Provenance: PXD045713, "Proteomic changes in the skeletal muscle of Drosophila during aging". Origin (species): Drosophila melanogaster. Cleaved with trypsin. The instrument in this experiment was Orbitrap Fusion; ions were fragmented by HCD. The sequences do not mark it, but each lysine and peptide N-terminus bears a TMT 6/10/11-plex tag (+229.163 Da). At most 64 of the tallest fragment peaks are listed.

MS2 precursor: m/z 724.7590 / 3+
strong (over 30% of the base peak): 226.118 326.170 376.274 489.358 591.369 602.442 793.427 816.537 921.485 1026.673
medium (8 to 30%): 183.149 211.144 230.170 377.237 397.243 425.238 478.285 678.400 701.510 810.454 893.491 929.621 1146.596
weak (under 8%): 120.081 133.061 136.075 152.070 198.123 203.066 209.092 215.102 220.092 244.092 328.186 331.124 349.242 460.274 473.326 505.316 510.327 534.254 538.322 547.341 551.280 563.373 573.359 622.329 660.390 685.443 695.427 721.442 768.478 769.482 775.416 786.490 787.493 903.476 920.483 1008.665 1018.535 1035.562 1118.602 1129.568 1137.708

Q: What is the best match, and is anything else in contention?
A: FTISDQPQPIDVLLK - firm, 99%

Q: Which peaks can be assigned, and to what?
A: 120.081 imm. F | 183.149 int(PI-CO) | 198.123 int(QP-CO) | 203.066 int(SD) | 211.144 int(PI) | 215.102 int(DV) | 226.118 int(QP) | 230.170 whole tag | 244.092 int(DQ) | 326.170 int(PID) | 328.186 int(IDV) | 331.124 int(SDQ) | 349.242 a1 | 376.274 y1 | 377.237 b1 | 425.238 int(PIDV) | 460.274 b2-H2O | 478.285 b2 | 489.358 y2 | 538.322 int(PIDVL) | 551.280 int(PQPID) | 563.373 a3 | 573.359 b3-H2O | 591.369 b3 | 602.442 y3 | 660.390 b4-H2O | 678.400 b4 | 701.510 y4 | 775.416 b5-H2O | 793.427 b5 | 816.537 y5 | 893.491 a6 | 903.476 b6-H2O | 921.485 b6 | 929.621 y6 | 1008.665 y7-H2O | 1018.535 b7 | 1026.673 y7 | 1118.602 a8 | 1129.568 b8-NH3 | 1137.708 y8-NH3 | 1146.596 b8

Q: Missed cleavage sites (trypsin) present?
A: No missed cleavages.

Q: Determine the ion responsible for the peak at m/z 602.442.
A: mz=602.442; ion=y3; description=the last 3 residues (LLK), charge 1+